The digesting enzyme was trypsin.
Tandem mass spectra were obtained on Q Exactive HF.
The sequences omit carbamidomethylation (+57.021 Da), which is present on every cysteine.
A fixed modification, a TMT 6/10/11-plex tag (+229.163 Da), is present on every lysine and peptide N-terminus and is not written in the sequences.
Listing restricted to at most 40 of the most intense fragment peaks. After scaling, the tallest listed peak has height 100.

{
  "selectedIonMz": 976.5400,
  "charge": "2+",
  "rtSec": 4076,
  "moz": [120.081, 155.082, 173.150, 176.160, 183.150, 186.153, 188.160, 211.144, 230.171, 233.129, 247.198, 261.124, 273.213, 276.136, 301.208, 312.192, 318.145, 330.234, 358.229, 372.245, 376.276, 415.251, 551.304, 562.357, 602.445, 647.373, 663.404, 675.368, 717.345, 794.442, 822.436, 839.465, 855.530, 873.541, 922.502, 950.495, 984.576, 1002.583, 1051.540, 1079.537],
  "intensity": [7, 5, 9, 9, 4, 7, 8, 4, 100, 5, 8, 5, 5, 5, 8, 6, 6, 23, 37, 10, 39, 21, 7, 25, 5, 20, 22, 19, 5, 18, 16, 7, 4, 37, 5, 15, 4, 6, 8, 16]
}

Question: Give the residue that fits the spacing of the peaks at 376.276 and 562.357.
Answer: A gap of 186.081 fits tryptophan (W), residue mass 186.079.

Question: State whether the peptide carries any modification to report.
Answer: The answer is no.

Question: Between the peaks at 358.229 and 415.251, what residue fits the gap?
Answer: Gap of 57.022 observed, consistent with residue mass 57.021 for glycine (G).

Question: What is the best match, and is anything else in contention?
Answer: QGPYFQEPLTWK (confidence 99%)

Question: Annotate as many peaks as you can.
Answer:
- whole tag, 230.171
- y(1), 376.276
- y(5), 873.541
- b(1), 358.229
- y(2), 562.357
- a(1), 330.234
- y(3), 663.404
- b(2), 415.251
- a(4), 647.373
- b(4), 675.368
- a(5), 794.442
- b(7), 1079.537
- b(5), 822.436
- b(6), 950.495
- a(7), 1051.540
- imm. F, 120.081
- internal GPY, 318.145
- internal PLT, 312.192
- y(6), 1002.583
- internal PY-CO, 233.129
- internal GP, 155.082
- internal FQ, 276.136
- a(6), 922.502
- internal PY, 261.124
- y(5)-H2O, 855.530
- internal PL-CO, 183.150
- internal PL, 211.144
- y(6)-H2O, 984.576

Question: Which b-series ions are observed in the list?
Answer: b1, b2, b4, b5, b6 and b7.

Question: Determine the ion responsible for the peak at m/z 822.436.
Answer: The signal at m/z 822.436 is annotated b(5): the first 5 residues (QGPYF), charge 1+.

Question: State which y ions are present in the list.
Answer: y1, y2, y3, y5 and y6.